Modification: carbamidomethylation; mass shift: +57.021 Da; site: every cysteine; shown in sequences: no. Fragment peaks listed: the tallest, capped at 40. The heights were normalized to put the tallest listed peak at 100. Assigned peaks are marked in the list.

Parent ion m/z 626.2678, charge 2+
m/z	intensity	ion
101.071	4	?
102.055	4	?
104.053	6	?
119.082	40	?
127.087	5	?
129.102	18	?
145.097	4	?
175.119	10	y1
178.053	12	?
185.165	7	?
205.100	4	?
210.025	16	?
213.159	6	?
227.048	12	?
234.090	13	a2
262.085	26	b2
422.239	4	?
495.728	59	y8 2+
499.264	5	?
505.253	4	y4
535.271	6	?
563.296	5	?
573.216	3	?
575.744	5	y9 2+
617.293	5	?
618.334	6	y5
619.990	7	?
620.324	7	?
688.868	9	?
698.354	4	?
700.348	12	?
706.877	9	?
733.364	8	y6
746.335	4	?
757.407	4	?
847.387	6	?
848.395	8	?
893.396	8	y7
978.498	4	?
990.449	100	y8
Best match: TCPCDICGLR (near certain, 99%)
Modifications: only the fixed ones
Chemical formula: C48H82N16O17S3
Theoretical neutral mass: 1250.5206 Da
Mass error: +0.4 ppm
Bond coverage: 7 of 9
Protein match: Zinc finger protein 792 (ZNF792, Q3KQV3)
Residues: 131-140
Protein's organism: Homo sapiens
Neutral mass: 1250.521 Da

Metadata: Origin (species): Homo sapiens. Experimental condition: strain: HEK293T; material: cells; genotype: FLAG-KAP1 overexpression. Enzyme used for proteolysis: trypsin. Recorded with HCD fragmentation (instrument: Q Exactive).